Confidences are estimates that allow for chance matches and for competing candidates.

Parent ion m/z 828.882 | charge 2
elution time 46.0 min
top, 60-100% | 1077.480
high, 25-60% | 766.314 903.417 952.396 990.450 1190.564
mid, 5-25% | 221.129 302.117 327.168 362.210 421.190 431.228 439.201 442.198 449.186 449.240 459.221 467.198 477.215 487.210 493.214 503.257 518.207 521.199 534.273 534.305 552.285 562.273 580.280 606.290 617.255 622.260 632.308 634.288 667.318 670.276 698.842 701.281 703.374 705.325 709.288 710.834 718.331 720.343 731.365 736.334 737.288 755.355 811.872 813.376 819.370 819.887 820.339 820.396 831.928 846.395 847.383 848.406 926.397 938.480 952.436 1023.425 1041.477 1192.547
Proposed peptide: MSTFLSSGDVEAQER (very high)
Residues whose order the peaks leave open: M1-F4, V10-E11, A12-R15
Peaks accounted for: b3-H2O = 302.117, internal-TFL = 362.210, a4 = 439.201, b4-H2O = 449.186, internal-STFL = 449.240, b4 = 467.198, y9-NH3++ = 487.210, y4 = 503.257, a5 = 552.285, b5-H2O = 562.273, b5 = 580.280, b6 = 667.318, y13-H2O++ = 710.834, y6 = 731.365, b7-H2O = 736.334, y7 = 846.395, y8 = 903.417, b9 = 926.397, y9 = 990.450, y10 = 1077.480, y11 = 1190.564

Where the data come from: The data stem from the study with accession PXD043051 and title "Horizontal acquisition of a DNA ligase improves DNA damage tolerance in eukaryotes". Biological source: Adineta vaga. Protease: trypsin. The peptides were measured on timsTOF Pro.